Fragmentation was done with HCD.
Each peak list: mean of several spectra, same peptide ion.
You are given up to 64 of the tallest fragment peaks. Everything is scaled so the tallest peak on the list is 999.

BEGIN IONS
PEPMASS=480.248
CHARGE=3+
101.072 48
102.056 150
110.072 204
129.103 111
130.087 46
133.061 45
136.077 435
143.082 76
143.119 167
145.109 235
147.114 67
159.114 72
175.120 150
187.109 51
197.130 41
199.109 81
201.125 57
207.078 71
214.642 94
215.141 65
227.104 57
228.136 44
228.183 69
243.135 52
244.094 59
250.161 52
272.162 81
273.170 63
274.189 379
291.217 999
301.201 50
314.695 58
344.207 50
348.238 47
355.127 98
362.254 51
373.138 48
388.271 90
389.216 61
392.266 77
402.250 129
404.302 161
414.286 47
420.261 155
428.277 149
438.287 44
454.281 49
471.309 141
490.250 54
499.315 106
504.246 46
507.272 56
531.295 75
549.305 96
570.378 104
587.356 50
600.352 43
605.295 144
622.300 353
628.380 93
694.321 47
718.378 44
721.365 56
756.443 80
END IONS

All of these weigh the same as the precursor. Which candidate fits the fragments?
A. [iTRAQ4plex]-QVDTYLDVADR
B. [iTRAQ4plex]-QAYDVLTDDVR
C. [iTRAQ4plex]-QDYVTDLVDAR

Result: B, [iTRAQ4plex]-QAYDVLTDDVR. Matched b and y ions per candidate: 2 for A, 11 for B and 2 for C.

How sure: 99%
Fragment ions:
175.120  y1
274.189  y2
389.216  y3
504.246  y4
605.295  y5
718.378  y6
273.170  b1
344.207  b2
507.272  b3
622.300  b4
721.365  b5
490.250  b3-NH3
101.072  Q immonium
136.077  Y immonium
145.109  intact tag